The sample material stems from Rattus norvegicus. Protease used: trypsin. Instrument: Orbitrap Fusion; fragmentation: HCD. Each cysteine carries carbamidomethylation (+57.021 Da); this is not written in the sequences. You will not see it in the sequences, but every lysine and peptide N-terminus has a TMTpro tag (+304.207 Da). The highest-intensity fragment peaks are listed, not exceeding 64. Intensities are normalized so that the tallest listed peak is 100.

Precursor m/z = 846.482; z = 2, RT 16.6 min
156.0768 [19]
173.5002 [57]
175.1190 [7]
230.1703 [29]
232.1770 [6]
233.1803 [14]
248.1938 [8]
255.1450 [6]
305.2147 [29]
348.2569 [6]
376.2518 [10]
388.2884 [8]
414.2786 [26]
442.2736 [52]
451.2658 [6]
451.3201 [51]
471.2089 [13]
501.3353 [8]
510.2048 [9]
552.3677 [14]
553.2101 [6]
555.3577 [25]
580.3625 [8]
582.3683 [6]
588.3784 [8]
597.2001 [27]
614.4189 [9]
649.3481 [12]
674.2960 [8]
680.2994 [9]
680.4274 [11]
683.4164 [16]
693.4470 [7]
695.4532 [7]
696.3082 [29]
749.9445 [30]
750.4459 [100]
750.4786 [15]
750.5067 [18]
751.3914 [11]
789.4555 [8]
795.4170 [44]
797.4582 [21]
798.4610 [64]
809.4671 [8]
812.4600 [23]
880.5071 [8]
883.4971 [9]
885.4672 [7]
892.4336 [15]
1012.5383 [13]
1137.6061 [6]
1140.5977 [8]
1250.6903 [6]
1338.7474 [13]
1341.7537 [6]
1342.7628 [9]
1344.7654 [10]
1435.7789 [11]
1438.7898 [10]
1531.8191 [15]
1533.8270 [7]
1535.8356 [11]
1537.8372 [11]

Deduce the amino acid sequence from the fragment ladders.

The neutral mass is 1690.949 Da for the 2+ precursor at m/z 846.482.

y series | from C-terminus | start H2O + H+ (19.018):
y1 451.3201: +432.3023 = K(+304.21)
y2 552.3677: +101.0476 = T
y3 680.4274: +128.0597 = Q
y4 809.4671: +129.0397 = E
y5 880.5071: +71.0400 = A
y7 1137.6061: +257.0990 = a gap that may be A + W, or C(+57.02) + P, or E + Q (this step gives no order)
y8 1250.6903: +113.0842 = L/I
Last y ion to whole peptide (MH+): 441.27 = H with the terminal +304.21

For the b series, read from the N-terminus and start from a proton (1.007):
b1 442.2736: +441.2663 = H with the terminal +304.21
b2 555.3577: +113.0841 = L/I
b3 683.4164: +128.0587 = Q
b4 812.4600: +129.0436 = E
b5 883.4971: +71.0371 = A
b6 1012.5383: +129.0412 = E
b7 1140.5977: +128.0594 = Q
How far from the last b ion to MH+ minus water? 533.35 = a gap that may be K(+304.21) + T (this step gives no order)

Calculated mass 1690.950 Da; matched peptide HLQEAEQTK. The steps do not tell L from I, so the letters chosen there are not shown by the ladders.

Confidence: 0.99
Marked peaks: 305.2147: cleaved tag, 414.2786: a(1), 442.2736: b(1), 451.3201: y(1), 552.3677: y(2), 555.3577: b(2), 680.4274: y(3), 683.4164: b(3), 809.4671: y(4), 812.4600: b(4), 880.5071: y(5), 883.4971: b(5), 1012.5383: b(6), 1137.6061: y(7), 1140.5977: b(7), 1250.6903: y(8)